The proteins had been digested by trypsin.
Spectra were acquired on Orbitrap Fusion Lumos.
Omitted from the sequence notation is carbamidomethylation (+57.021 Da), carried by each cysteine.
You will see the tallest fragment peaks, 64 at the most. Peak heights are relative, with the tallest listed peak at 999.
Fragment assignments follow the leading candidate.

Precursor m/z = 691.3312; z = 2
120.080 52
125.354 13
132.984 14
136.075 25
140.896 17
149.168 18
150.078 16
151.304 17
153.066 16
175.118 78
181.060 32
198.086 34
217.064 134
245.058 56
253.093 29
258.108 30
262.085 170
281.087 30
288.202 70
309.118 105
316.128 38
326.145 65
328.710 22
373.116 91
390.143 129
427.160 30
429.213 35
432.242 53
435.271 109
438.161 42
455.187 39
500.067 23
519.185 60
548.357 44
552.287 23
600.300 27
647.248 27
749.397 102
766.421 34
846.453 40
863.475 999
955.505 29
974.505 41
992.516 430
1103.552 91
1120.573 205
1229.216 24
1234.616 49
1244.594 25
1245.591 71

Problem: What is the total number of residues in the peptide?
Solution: 10 residues in total.

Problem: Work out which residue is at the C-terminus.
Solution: That is arginine (R).

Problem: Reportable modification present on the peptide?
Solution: Yes. To be listed: oxidation on M1 and dioxidation on W6.

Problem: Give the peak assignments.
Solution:
175.118 → y1 +R
288.202 → y2 +L
435.271 → y3 +F
548.357 → y4 +L
766.421 → y5 +W(diox)
863.475 → y6 +P
432.242 → y6^2+
992.516 → y7 +E
1120.573 → y8 +Q
1234.616 → y9 +N
262.085 → b2 +M(ox)N
390.143 → b3 +Q
519.185 → b4 +E
749.397 → y5-NH3
846.453 → y6-NH3
974.505 → y7-H2O
1103.552 → y8-NH3
198.086 → b2-CH4SO
245.058 → b2-NH3
326.145 → b3-CH4SO
373.116 → b3-NH3
455.187 → b4-CH4SO
258.108 → int(QE)
316.128 → int(PW(diox))
429.213 → int(PW(diox)L)
120.080 → F immonium

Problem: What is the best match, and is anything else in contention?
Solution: M(ox)NQEPW(diox)LFLR
Match confidence: 0.90

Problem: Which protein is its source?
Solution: Electron transport protein SCO1/SenC (Fjoh_2416, A5FH72), residues 125 to 134.

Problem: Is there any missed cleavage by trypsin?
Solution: Count: 0.

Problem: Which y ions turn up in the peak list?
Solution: y1, y2, y3, y4, y5, y6, y7, y8 and y9.